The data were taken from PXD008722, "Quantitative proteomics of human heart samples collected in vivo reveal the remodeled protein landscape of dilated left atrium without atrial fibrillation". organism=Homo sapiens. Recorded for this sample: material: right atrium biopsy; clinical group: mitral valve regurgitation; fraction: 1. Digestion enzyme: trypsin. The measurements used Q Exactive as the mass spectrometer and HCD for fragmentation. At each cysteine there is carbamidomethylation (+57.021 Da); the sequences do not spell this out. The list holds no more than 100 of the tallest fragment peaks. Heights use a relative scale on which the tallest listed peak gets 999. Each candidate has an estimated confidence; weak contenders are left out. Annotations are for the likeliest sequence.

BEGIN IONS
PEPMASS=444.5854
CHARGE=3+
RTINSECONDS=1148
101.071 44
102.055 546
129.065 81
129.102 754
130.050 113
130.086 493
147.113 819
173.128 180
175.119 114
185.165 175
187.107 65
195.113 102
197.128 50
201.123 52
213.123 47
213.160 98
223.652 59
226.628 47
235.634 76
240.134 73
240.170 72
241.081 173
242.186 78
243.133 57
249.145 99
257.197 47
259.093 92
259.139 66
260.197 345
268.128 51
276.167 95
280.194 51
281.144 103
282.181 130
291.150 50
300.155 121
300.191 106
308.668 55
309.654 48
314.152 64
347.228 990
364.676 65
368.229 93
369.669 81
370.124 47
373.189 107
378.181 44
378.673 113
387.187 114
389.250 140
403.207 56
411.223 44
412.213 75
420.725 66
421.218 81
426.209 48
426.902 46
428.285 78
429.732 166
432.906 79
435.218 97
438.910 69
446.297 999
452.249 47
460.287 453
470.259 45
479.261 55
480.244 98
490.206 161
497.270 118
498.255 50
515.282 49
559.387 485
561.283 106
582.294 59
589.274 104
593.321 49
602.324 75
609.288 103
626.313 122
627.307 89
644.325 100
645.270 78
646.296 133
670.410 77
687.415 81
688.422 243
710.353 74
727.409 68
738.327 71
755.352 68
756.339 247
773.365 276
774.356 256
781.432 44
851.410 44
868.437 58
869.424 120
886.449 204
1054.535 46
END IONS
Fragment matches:
147.113,y_1
260.197,y_2
347.228,y_3
446.297,y_4
223.652,y_4++
280.194,y_5++
688.422,y_6
602.324,y_10++
257.197,b_2
129.102,b_2++
515.282,b_4
644.325,b_5
773.365,b_6
387.187,b_6++
886.449,b_7
593.321,b_10++
130.086,y_1-NH3
242.186,y_2-H2O
428.285,y_4-H2O
670.410,y_6-H2O
240.170,b_2-NH3
368.229,b_3-H2O
497.270,b_4-H2O
498.255,b_4-NH3
626.313,b_5-H2O
314.152,b_5-NH3++
755.352,b_6-H2O
756.339,b_6-NH3
378.181,b_6-H2O++
378.673,b_6-NH3++
868.437,b_7-H2O
869.424,b_7-NH3
435.218,b_7-NH3++
1054.535,b_9-H2O
438.910,precursor-NH3+++
173.128,internal SL-CO
185.165,internal LV-CO
187.107,internal VS
201.123,internal SL
213.160,internal LV
241.081,internal EE-H2O
243.133,internal EL
259.093,internal EE
282.181,internal LVS-H2O
300.191,internal LVS
102.055,imm. E
Best hit: KKEEEELVSLK
Probability: 0.99
Also possible: nothing close
Modified residues: none; Molecular formula: C58H102N14O21; Mass error: -0.0 ppm; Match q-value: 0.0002; Neutral mass: 1330.734 Da; Order not fixed by the main ion series: none
Likely also present: ARDM[Oxidation]VGQVAITR [z=3] - y_1 175.119, y_2 276.167, y_3 389.250, y_4 460.287, b_4 490.206, b_5 589.274, b_6 646.296, y_6 687.415, b_7 774.356